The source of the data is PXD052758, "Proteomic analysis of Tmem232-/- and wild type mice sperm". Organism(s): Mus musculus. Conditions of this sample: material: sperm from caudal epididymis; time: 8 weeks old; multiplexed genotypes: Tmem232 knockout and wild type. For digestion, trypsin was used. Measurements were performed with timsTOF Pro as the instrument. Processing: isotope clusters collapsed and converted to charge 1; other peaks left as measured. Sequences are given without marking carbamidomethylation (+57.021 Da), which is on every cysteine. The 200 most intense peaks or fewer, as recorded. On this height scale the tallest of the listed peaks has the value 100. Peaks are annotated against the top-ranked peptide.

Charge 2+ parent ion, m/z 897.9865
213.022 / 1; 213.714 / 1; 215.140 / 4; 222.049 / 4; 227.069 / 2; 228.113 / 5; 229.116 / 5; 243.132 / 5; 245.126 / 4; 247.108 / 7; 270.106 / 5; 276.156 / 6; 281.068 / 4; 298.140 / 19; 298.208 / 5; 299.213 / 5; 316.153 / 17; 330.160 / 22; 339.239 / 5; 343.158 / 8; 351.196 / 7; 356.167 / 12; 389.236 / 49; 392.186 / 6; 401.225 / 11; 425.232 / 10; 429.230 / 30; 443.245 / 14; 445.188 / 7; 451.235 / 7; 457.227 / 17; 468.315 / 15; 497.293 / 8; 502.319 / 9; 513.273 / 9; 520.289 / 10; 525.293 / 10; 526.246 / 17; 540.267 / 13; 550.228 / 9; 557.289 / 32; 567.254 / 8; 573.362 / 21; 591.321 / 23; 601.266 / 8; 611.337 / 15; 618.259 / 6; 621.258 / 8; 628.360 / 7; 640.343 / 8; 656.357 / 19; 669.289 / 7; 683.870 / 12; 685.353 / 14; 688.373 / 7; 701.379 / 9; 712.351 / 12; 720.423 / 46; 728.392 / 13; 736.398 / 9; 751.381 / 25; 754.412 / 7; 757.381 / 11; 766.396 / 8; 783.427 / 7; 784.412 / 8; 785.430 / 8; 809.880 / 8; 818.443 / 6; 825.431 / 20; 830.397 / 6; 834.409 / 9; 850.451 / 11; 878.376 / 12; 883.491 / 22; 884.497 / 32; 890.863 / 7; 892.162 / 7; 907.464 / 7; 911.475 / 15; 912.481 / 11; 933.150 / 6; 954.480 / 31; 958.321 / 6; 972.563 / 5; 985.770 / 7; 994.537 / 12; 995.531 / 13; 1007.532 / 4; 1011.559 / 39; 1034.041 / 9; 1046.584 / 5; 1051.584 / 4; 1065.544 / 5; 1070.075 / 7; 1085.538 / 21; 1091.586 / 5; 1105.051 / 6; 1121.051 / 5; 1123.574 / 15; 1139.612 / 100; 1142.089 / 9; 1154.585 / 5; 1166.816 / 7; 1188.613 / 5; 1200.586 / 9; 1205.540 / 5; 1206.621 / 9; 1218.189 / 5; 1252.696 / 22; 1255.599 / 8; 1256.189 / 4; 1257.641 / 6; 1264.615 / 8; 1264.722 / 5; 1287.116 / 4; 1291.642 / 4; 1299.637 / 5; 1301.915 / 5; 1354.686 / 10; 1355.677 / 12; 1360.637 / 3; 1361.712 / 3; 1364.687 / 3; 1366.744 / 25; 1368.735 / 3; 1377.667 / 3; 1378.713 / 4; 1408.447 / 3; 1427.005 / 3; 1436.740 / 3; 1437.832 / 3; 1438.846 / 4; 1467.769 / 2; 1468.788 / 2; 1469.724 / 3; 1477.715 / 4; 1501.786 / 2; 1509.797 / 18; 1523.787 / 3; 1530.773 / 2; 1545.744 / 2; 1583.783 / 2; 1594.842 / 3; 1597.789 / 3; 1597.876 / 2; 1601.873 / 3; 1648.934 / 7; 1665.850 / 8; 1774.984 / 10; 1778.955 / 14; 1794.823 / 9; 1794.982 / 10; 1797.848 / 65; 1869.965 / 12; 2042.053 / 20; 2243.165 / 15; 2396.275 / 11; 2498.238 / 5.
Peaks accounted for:
276.156: y2
298.140: b3-H2O
316.153: b3
343.158: internal DIN
389.236: y3
429.230: b4
502.319: y4
526.246: b5-NH3
567.254: internal QQYF
573.362: y5
656.357: b6
683.870: y11^2
720.423: y6
766.396: b7-H2O
784.412: b7
883.491: y7
994.537: y8-NH3
1011.559: y8
1139.612: y9
1252.696: y10
1366.744: y11
1501.786: b13-H2O
1594.842: y13
Suggested sequence: VTDINLQQYFAIIEK
Conf.: 0.99
Other candidates: nothing close
Mods: none
Calculated mass: 1793.9564 Da
Mass error: +1.2 ppm
Bonds covered: 12 of 14
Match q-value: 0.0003
Species: Mus musculus
Precursor neutral mass: 1793.958 Da
Residues the ladder does not order: V1-T2, E14-K15